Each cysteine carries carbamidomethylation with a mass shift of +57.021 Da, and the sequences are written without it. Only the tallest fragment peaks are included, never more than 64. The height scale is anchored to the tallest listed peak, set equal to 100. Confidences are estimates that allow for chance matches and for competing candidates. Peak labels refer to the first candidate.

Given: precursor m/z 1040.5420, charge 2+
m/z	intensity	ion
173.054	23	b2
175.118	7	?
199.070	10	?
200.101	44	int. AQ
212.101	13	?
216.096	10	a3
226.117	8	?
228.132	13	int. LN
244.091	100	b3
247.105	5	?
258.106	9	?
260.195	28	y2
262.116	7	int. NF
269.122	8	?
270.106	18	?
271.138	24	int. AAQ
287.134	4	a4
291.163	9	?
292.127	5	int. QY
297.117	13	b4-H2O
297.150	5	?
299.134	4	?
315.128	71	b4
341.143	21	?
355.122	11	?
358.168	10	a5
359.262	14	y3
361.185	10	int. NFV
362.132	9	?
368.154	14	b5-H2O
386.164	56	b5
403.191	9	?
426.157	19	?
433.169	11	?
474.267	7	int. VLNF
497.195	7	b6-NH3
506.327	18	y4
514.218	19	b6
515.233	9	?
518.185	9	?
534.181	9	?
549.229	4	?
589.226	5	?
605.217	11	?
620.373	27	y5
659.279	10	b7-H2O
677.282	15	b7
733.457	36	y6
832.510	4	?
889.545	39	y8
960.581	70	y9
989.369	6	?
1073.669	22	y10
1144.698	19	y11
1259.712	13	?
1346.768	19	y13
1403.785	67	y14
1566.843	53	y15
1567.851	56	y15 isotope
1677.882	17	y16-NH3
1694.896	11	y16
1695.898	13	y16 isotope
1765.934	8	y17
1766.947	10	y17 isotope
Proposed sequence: DGAAAQYGSDAIAGVLNFVLK, probability 0.99
Modified residues: none | Monoisotopic mass: 2079.0637 Da | Mass error: +2.8 ppm | Intensity explained: 80% | Measured neutral mass: 2079.069 Da

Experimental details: Proteins were cut into peptides with trypsin. Which instrument? Q Exactive.